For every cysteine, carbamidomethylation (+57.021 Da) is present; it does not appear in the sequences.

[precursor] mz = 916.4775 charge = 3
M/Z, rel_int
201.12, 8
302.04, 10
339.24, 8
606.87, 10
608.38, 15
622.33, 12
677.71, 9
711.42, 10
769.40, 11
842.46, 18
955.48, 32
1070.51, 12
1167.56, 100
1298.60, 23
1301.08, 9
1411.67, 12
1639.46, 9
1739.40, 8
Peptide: VKDESGLLPIGVQLMPDWFYVGQR - 0.90
Formula: C127H195N31O35S | Calculated mass: 2746.4153 Da | Bond coverage: 8 of 23 | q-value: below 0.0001 | Protein: Large ribosomal subunit protein uL3m (CTHT_0002530, G0RZD0) | Residues: 181-204 | Taxon: Chaetomium thermophilum | Residues the ladder does not order: V1-L8, P9-Q13, Y20-R24
Labelled peaks: 608.38 internal PIGVQL, 622.33 y5, 769.40 y6, 842.46 b8, 955.48 y7, 1070.51 y8, 1167.56 y9, 1298.60 y10, 1411.67 y11

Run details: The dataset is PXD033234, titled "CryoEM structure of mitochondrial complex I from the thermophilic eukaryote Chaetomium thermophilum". Organism(s): Thermochaetoides thermophila. The sample: material: purified mitochondrial complex I. Protein digestion was performed with trypsin. Fragmentation was carried out by HCD, with Orbitrap Fusion Lumos as the instrument.